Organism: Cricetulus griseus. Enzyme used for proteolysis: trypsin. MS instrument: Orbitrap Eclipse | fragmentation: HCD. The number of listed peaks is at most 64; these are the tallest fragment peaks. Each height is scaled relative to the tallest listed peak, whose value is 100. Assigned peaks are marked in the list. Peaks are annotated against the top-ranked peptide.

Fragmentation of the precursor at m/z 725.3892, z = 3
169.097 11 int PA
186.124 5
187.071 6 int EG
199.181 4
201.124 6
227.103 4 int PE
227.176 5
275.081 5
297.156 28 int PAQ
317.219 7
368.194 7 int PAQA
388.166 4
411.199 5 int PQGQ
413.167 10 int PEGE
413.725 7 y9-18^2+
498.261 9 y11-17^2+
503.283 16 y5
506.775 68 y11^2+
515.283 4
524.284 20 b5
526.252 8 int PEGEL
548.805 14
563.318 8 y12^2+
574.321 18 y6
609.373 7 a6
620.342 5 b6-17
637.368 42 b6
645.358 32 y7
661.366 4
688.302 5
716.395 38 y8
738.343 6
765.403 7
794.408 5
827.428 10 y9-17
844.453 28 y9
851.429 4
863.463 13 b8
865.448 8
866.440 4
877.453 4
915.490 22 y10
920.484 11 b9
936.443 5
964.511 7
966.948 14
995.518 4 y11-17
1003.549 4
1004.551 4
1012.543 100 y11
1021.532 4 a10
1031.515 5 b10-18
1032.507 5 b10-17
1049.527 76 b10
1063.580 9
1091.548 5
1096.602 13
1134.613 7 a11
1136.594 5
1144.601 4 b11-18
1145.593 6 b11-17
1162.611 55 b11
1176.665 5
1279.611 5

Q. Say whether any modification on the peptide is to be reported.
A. No, there is none to report.

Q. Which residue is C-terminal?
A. Lysine (K).

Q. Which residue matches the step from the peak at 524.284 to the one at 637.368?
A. The gap amounts to 113.084; the matching residue is leucine or isoleucine (L/I) at residue mass 113.084.

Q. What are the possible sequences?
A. LPQGQLPEGELPAQAAAGADLK 98%

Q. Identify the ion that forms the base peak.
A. The peak at m/z 1012.543 belongs to y11, i.e. the last 11 residues (PAQAAAGADLK), charge 1+.

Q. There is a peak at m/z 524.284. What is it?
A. The ion observed at m/z 524.284 is b5. It represents the first 5 residues (LPQGQ), charge 1+.

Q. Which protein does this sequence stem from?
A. Protein AHNAK2 isoform X2 (Ahnak2, A0A9J7FZR3), residues 3718 to 3739.

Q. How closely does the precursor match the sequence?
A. Theory gives m/z 725.3866; the error is then +3.6 ppm.